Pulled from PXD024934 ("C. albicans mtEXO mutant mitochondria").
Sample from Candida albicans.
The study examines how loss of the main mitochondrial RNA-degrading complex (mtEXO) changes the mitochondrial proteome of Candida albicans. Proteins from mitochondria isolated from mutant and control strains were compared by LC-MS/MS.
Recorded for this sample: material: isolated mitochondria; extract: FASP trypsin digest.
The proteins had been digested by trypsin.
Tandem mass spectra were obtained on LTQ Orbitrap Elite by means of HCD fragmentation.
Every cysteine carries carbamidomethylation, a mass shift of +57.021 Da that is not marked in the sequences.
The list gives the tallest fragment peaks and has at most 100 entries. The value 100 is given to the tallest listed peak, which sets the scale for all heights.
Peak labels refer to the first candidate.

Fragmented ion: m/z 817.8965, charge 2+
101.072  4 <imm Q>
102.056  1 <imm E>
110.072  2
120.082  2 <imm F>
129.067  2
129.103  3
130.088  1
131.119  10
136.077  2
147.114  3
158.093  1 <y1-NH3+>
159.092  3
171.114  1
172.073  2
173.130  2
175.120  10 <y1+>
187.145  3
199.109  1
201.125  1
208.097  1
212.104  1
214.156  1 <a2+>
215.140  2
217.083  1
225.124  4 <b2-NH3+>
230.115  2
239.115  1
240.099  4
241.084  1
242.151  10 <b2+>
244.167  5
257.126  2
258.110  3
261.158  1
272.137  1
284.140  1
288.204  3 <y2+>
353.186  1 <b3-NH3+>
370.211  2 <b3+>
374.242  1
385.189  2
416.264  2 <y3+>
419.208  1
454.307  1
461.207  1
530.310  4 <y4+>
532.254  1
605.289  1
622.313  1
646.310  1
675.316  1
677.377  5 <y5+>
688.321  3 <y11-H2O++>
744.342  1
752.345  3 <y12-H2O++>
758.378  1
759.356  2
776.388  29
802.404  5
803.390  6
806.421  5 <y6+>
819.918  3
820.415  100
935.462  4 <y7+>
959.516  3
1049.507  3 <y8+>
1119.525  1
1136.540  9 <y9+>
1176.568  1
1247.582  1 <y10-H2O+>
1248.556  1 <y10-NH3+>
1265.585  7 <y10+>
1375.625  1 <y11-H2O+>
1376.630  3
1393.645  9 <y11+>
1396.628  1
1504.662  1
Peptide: LQQESNEEFNQLR
Match probability: 0.99
Modified residues: none
Explained intensity: 29%
Backbone bonds with an ion: 11 of 12
Species: Candida albicans
Neutral mass: 1633.778 Da
Stretches of unproven order: L1-Q2